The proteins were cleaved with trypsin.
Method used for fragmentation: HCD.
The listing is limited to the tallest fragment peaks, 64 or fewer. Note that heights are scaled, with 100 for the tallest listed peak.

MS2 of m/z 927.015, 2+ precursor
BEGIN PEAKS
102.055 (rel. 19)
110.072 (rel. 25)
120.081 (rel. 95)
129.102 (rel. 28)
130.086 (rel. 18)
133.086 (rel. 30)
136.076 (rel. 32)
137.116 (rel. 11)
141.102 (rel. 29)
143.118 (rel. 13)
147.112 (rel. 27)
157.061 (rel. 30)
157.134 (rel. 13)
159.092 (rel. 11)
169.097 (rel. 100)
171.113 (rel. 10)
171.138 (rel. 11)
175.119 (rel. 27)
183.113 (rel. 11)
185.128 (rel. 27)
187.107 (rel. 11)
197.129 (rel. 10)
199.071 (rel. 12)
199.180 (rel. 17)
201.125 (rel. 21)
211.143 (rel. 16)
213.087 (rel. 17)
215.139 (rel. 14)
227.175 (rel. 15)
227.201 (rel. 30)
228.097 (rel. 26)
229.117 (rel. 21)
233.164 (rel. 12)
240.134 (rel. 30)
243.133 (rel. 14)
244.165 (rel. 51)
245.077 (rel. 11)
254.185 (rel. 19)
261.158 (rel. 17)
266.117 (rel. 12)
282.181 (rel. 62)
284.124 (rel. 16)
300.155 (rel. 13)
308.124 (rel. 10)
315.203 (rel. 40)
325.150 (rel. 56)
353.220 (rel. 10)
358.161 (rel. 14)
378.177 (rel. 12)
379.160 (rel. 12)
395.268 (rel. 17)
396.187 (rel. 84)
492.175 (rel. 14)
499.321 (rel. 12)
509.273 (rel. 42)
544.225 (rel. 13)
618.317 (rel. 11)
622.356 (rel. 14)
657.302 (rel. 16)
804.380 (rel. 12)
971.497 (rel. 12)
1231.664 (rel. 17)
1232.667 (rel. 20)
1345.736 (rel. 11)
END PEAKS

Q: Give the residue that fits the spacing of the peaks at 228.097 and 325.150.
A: Gap: 97.053 | Match: proline (P) | Residue mass: 97.053

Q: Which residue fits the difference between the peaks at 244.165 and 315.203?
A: The distance between the peaks is 71.038, which fits the residue mass of alanine (A), 71.037.

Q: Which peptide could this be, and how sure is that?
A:
1) (ac)-NAPAIIFIDELDAIAPK, 0.99

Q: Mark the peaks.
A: 147.112 = y1 +K; 244.165 = y2 +P; 315.203 = y3 +A; 499.321 = y5 +AI; 971.497 = y9; 1231.664 = y11 +FI; 157.061 = b1 +(ac)-N; 228.097 = b2 +A; 325.150 = b3 +P; 396.187 = b4 +A; 509.273 = b5 +I; 622.356 = b6 +I; 129.102 = y1-H2O; 130.086 = y1-NH3; 308.124 = b3-NH3; 378.177 = b4-H2O; 379.160 = b4-NH3; 240.134 = internal-APA; 282.181 = internal-PAI; 300.155 = internal-LDA; 353.220 = internal-APAI; 358.161 = internal-IDE; 102.055 = imm(E); 120.081 = imm(F); 1232.667 = y11+i

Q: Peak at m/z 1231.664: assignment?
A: The ion observed at m/z 1231.664 is y11. It represents the last 11 residues (FIDELDAIAPK), charge 1+.

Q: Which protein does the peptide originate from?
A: Transitional endoplasmic reticulum ATPase (VCP, P55072), residues 296 to 312.